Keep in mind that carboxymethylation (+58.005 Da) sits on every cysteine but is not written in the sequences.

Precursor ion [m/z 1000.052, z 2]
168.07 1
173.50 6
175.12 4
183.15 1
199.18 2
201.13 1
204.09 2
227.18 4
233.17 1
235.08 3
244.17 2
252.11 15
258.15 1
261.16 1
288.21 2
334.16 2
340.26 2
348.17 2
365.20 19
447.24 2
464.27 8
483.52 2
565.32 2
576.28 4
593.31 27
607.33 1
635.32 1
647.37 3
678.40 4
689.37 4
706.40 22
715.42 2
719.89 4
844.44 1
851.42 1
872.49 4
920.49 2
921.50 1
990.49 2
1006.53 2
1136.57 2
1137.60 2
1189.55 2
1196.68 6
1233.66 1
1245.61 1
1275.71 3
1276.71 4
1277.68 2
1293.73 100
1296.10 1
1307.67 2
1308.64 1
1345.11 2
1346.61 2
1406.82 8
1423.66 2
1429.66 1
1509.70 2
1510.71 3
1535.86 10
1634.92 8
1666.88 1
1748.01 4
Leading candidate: NHLVEIPPNLPSSLAELR, secure, 99%
Bond coverage: 9 of 17
Stretches of unproven order: N1-H2, P8-L10, P11-E16
Interpreted peaks:
168.07 1 unassigned
173.50 6 unassigned
175.12 4 y1
183.15 1 unassigned
199.18 2 unassigned
201.13 1 SL internal
204.09 2 unassigned
227.18 4 unassigned
233.17 1 unassigned
235.08 3 b2-NH3
244.17 2 unassigned
252.11 15 b2
258.15 1 unassigned
261.16 1 unassigned
288.21 2 y2
334.16 2 unassigned
340.26 2 unassigned
348.17 2 b3-NH3
365.20 19 b3
447.24 2 b4-NH3
464.27 8 b4
483.52 2 unassigned
565.32 2 a5
576.28 4 b5-NH3
593.31 27 b5
607.33 1 unassigned
635.32 1 unassigned
647.37 3 y12++
678.40 4 a6
689.37 4 b6-NH3
706.40 22 b6
715.42 2 unassigned
719.89 4 unassigned
844.44 1 unassigned
851.42 1 unassigned
872.49 4 y8
920.49 2 unassigned
921.50 1 unassigned
990.49 2 unassigned
1006.53 2 unassigned
1136.57 2 unassigned
1137.60 2 unassigned
1189.55 2 unassigned
1196.68 6 y11
1233.66 1 unassigned
1245.61 1 unassigned
1275.71 3 y12-H2O
1276.71 4 y12-NH3
1277.68 2 unassigned
1293.73 100 y12
1296.10 1 unassigned
1307.67 2 unassigned
1308.64 1 unassigned
1345.11 2 unassigned
1346.61 2 unassigned
1406.82 8 y13
1423.66 2 unassigned
1429.66 1 unassigned
1509.70 2 unassigned
1510.71 3 unassigned
1535.86 10 y14
1634.92 8 y15
1666.88 1 unassigned
1748.01 4 y16

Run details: Sample from Sus scrofa. Conditions of this sample: material: small intestinal submucosa; treatment: decellularized (commercial). The proteins had been digested by trypsin. The instrument was Orbitrap Fusion.